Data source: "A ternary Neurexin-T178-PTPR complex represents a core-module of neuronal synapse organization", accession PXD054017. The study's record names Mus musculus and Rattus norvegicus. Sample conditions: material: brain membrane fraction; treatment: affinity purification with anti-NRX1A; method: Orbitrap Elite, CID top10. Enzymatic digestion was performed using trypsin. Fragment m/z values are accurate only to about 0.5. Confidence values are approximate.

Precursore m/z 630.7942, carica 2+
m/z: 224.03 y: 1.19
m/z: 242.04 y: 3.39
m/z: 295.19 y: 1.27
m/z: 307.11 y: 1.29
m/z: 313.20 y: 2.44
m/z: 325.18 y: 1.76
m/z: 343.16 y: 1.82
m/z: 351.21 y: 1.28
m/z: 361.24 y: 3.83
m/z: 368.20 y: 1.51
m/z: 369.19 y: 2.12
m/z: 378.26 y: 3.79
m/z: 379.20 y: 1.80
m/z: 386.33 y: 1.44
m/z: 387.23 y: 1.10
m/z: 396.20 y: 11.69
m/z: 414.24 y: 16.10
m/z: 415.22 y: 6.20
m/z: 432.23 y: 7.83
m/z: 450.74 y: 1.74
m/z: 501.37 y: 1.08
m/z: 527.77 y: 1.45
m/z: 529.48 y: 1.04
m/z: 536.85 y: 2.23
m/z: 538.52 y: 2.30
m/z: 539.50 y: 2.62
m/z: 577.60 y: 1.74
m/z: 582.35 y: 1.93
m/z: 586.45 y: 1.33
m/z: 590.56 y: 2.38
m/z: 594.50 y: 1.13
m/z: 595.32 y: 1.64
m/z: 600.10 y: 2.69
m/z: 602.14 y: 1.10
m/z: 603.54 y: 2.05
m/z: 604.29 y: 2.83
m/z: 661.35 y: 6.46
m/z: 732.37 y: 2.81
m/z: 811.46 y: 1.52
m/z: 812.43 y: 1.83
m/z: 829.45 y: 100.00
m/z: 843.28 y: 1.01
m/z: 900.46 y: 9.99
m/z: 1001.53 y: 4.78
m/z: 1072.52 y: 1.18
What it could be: {"TSATAPAGGEQDR": "99%"}
Chemical formula: C49H81N17O22 | Calculated monoisotopic mass: 1259.5742 Da | Mass error: -0.3 ppm | From protein: Voltage-dependent N-type calcium channel subunit alpha-1B (Cacna1b, O55017) | Position in protein: 860-872 | Residues whose order the peaks leave open: T1-S2, G9-R13
What each peak is: 242.04 [b(3)-18], 361.24 [b(4)], 414.24 [b(5)-18], 432.23 [b(5)], 536.85 [y(11)^2], 604.29 [y(5)], 661.35 [y(6)], 732.37 [y(7)], 829.45 [y(8)], 900.46 [y(9)], 1001.53 [y(10)]